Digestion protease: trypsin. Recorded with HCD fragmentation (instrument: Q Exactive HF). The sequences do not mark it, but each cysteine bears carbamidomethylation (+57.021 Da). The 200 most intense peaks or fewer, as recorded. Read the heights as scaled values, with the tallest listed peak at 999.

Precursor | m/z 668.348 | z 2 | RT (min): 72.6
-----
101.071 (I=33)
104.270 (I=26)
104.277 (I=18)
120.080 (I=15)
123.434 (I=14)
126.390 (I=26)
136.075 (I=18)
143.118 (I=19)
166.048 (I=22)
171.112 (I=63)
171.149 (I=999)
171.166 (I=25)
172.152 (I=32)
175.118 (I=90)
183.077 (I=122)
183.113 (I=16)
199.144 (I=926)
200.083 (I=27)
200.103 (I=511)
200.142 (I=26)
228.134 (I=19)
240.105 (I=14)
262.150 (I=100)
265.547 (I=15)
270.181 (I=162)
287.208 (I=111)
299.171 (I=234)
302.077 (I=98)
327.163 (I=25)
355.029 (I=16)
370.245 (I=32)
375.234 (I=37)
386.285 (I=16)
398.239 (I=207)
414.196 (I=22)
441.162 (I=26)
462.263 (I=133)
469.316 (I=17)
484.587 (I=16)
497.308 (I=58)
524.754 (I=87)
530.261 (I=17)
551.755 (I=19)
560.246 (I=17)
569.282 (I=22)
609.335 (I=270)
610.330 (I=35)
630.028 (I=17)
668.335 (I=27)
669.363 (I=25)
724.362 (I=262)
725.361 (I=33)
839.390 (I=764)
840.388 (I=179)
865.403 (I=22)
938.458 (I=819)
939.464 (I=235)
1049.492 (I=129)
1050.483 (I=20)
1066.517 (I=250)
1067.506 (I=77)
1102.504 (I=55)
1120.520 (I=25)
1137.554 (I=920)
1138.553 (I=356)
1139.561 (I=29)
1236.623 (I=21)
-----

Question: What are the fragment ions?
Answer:
* 101.071 = immonium Q
* 120.080 = immonium F
* 143.118 = int. VA-CO
* 171.112 = int. VA
* 171.149 = a2
* 172.152 = a2 iso1
* 175.118 = y1
* 199.144 = b2
* 200.103 = int. AQ
* 228.134 = int. QV
* 262.150 = y2
* 270.181 = b3
* 299.171 = int. VAQ
* 370.245 = a4
* 375.234 = y3
* 398.239 = b4
* 414.196 = int. AQVD
* 462.263 = y4
* 469.316 = a5
* 497.308 = b5
* 524.754 = y9-H2O^2
* 569.282 = y10^2
* 609.335 = y5
* 724.362 = y6
* 725.361 = y6 iso1
* 839.390 = y7
* 840.388 = y7 iso1
* 938.458 = y8
* 939.464 = y8 iso1
* 1049.492 = y9-NH3
* 1066.517 = y9
* 1120.520 = y10-NH3
* 1137.554 = y10
* 1138.553 = y10 iso1
* 1139.561 = y10 iso2
* 1236.623 = y11

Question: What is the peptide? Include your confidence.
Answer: VVAQVDDFSLSR
Conf.: 0.99